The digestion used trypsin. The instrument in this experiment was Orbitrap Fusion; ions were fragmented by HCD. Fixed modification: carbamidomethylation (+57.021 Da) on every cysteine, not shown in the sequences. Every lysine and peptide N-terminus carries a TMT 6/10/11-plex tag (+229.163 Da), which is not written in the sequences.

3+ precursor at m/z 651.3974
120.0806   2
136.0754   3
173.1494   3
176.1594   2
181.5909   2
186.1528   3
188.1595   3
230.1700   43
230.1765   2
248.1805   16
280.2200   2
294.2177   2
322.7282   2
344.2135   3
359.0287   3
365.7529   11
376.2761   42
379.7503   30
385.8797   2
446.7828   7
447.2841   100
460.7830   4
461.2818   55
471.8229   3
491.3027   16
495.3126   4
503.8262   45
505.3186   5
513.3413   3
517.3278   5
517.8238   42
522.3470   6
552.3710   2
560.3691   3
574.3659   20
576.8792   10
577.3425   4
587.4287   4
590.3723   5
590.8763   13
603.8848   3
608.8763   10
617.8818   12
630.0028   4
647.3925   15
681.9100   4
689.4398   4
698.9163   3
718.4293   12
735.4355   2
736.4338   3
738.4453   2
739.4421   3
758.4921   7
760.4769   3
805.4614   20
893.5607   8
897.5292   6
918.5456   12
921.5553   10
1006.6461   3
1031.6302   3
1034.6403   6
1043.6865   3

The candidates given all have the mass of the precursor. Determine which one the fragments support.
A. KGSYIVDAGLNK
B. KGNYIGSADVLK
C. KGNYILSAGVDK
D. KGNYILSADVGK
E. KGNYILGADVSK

Candidate C.

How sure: confident
Assignments:
ion	m/z
y1	376.28
y2	491.30
y3	590.37
y4	647.39
y5	718.43
y6	805.46
y7	918.55
y8	1031.63
b1	587.43
b1++	294.22
b2++	322.73
b3	758.49
b3++	379.75
b4	921.56
b4++	461.28
b5	1034.64
b5++	517.82
b6++	574.37
b7++	617.88
b9++	681.91
b7-H2O++	608.88
a4	893.56
a5	1006.65
imm(Y)	136.08
tag ion	230.17